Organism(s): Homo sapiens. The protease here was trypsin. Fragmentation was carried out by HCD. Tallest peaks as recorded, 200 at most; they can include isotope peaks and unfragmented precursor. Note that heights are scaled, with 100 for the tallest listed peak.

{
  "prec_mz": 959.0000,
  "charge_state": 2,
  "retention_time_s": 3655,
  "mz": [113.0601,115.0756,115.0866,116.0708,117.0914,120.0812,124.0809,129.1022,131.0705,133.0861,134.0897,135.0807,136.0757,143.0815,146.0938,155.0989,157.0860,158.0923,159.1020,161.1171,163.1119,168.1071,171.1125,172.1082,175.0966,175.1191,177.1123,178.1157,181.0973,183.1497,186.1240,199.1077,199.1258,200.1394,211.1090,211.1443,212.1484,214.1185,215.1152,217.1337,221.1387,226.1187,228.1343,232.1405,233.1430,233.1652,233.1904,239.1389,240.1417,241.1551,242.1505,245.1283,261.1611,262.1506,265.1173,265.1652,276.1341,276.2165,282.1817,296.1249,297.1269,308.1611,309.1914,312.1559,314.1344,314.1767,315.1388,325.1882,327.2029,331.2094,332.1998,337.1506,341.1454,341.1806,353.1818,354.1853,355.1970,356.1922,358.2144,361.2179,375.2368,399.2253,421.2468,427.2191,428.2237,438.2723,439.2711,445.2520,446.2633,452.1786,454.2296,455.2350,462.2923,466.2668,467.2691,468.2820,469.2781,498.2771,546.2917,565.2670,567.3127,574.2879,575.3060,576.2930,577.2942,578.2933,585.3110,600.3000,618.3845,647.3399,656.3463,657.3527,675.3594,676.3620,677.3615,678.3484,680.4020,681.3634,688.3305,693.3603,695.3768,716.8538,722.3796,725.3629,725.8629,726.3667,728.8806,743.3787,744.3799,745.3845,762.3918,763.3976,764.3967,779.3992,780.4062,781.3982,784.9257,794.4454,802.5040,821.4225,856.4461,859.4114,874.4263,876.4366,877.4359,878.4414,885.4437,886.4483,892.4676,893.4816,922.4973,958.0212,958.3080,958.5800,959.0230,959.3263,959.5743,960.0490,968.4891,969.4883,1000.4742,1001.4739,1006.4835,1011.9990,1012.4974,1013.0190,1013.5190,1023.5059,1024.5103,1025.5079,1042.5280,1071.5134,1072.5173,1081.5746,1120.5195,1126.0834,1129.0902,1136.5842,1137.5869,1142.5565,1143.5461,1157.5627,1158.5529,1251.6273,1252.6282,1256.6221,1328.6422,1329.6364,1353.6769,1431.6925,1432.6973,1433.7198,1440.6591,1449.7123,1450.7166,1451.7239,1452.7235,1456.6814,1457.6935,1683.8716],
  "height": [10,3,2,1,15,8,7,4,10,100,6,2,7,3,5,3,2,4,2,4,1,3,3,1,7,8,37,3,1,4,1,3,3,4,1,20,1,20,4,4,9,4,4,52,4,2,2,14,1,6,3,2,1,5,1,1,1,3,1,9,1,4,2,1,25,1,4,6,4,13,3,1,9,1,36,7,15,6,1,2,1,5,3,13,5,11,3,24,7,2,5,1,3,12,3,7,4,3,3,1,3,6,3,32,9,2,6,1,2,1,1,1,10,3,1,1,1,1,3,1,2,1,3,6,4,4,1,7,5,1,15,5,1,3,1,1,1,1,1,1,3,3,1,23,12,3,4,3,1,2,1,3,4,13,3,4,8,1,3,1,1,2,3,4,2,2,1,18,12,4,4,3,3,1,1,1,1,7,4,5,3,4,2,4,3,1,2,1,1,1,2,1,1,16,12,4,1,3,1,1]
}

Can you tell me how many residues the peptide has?
17 residues.

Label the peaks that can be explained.
175.1191 y1
232.1405 y2
331.2094 y3
445.2520 y4
576.2930 y5
675.3594 y6
762.3918 y7
876.4366 y8
1023.5059 y9
1136.5842 y10
1251.6273 y11
1449.7123 y13
725.3629 y13 2+
241.1551 b2
355.1970 b3
468.2820 b4
158.0923 y1-NH3
215.1152 y2-NH3
859.4114 y8-NH3
1006.4835 y9-NH3
1432.6973 y13-NH3
716.8538 y13-NH3 2+
327.2029 a3
296.1249 internal PTD-H2O
314.1344 internal PTD
325.1882 internal NLP
427.2191 internal LPTD
574.2879 internal PTDLF
688.3305 internal PTDLFN
120.0812 imm(F)
233.1430 y2 13C
297.1269 internal PTD-H2O 13C
315.1388 internal PTD 13C
428.2237 internal LPTD 13C
577.2942 y5 13C
578.2933 y5 13C2
676.3620 y6 13C
677.3615 y6 13C2
725.8629 y13 2+ 13C
726.3667 y13 2+ 13C2
763.3976 y7 13C
764.3967 y7 13C2
877.4359 y8 13C
878.4414 y8 13C2
1024.5103 y9 13C
1025.5079 y9 13C2
1137.5869 y10 13C
1252.6282 y11 13C
1450.7166 y13 13C
1451.7239 y13 13C2
1452.7235 y13 13C3

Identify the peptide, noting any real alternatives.
[+42.0106]-VVNLPTDLFNSVMNVGR
ID confidence: 99%
Alternatives: -

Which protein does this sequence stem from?
Ropporin-1A (ROPN1, Q9HAT0), residues 96 to 112; number of other genes with the same peptide: 1.

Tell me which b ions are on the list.
b2, b3 and b4.

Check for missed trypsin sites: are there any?
Zero.

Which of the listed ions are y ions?
y1, y2, y3, y4, y5, y6, y7, y8, y9, y10, y11 and y13.